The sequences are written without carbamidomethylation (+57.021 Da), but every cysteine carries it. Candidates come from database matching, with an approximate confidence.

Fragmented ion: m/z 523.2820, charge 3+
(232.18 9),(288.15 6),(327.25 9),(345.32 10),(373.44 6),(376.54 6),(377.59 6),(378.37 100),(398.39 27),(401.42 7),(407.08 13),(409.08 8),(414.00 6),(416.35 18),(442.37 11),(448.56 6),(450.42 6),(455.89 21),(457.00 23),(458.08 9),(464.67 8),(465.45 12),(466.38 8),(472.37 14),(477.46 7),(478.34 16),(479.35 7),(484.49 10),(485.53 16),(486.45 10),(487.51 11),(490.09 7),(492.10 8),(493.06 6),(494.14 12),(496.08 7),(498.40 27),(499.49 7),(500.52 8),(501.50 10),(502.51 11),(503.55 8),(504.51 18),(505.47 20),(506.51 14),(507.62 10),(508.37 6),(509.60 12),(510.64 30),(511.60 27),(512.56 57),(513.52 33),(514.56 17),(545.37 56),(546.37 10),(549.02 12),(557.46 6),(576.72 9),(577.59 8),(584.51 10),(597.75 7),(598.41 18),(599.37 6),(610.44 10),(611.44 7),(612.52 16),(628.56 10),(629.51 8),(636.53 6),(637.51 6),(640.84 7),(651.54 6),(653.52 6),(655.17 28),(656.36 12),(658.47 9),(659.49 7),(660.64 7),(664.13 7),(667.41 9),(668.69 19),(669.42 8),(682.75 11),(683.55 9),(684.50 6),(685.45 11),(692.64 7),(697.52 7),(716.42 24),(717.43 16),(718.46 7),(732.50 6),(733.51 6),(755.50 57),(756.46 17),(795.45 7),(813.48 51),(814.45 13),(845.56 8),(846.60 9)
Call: IAQGDLSQPIEALGR [confident]
Precursor error: -7.9 ppm
Stretches of unproven order: I1-Q3, G4-L6, G14-R15
Peak labels:
  378.37 y7++
  755.50 y7
  512.56 b10++
  545.37 y5
  813.48 b8
  455.89 b9++
  416.35 y4
  598.41 b6
  756.46 y7 isotope
  612.52 b12++
  814.45 b8 isotope
  685.45 b7
  442.37 y8++
  546.37 y5 isotope
  628.56 y12++
  345.32 y3
  327.25 y3-H2O
  667.41 b7-H2O
  658.47 y6
  232.18 y2
  795.45 b8-H2O
  599.37 b6 isotope

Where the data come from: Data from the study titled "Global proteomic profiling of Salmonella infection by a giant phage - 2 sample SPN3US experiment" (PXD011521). Protease: trypsin. Tandem mass spectra were obtained on LTQ Orbitrap Velos. Expect fragment mass errors of up to 0.5 m/z.